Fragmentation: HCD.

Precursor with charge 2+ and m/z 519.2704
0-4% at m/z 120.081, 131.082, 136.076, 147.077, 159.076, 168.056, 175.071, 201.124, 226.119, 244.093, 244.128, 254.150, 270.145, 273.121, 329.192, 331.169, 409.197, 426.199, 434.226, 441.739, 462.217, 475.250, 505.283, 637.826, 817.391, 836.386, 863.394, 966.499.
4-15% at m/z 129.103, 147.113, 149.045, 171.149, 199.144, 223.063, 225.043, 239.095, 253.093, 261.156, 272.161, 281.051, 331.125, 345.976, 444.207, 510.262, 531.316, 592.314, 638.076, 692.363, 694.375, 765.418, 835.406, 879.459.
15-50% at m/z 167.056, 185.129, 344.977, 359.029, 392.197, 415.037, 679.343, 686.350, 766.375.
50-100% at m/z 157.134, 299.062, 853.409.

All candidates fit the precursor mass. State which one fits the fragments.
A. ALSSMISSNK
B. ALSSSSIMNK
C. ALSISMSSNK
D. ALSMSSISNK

ALSSSSIMNK, listed as B. Counting the matched b and y ions gives 8 for A, 11 for B, 7 for C and 7 for D.

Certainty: very high, 99%
Assigned peaks: {"y1": 147.113, "y2": 261.156, "y3": 392.197, "y4": 505.283, "y5": 592.314, "y6": 679.343, "y7": 766.375, "y8": 853.409, "y9": 966.499, "b2": 185.129, "b3": 272.161, "y1-H2O": 129.103, "y2-NH3": 244.128, "y6-H2O²⁺": 331.169, "y8-H2O": 835.406, "y8-NH3": 836.386, "b3-H2O": 254.150, "a2": 157.134, "precursor-H2O²⁺": 510.262, "int(SS-CO)": 147.077, "int(SS)": 175.071, "int(LS)": 201.124}